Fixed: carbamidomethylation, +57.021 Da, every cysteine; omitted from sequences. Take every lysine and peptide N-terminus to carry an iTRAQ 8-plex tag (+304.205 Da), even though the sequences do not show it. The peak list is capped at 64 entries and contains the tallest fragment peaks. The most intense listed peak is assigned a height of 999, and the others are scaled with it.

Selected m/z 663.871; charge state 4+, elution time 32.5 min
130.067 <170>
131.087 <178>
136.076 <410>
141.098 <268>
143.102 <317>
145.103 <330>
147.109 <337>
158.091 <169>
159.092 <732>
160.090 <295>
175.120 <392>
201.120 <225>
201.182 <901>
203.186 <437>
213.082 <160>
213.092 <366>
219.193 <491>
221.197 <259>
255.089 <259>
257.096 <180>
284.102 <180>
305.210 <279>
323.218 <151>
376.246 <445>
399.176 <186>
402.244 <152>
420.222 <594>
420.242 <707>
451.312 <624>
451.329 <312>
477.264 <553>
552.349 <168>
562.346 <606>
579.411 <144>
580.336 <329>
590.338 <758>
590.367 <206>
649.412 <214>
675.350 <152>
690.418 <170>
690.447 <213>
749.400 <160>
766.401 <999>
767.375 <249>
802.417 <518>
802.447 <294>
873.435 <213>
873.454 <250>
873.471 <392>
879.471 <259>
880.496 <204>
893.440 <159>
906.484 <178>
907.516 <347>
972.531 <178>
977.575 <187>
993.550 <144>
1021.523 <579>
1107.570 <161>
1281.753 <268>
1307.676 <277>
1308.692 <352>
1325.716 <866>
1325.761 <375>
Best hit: DGLPDAVVWNPWDKK
Conf.: 0.99
Mods: only the fixed ones
Chemical formula: C102[13C]21H190N29[15N]3O32
Bond coverage: 8 of 14
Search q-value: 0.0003
Measured neutral mass: 2651.455 Da
Order not fixed by the main ion series: P4-D5, V8-N10, P11-K14
Identified fragments: y1 (451.312) | y5 (1281.753) | b1 (420.242) | b2 (477.264) | b3 (590.338) | b5 (802.417) | b6 (873.454) | b7 (972.531) | a3 (562.346) | imm(W) (159.092) | intact tag (305.210)

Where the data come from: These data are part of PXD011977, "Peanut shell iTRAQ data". The sample derives from Arachis hypogaea. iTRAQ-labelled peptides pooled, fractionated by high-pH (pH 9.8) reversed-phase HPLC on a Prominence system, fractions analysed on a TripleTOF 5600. Recorded for this sample: run type: fraction series; material: shell; extract: high-pH reversed-phase peptide fraction; itraq channels: mixed treatment conditions. Proteins were proteolysed with trypsin. Instrument = TripleTOF 5600.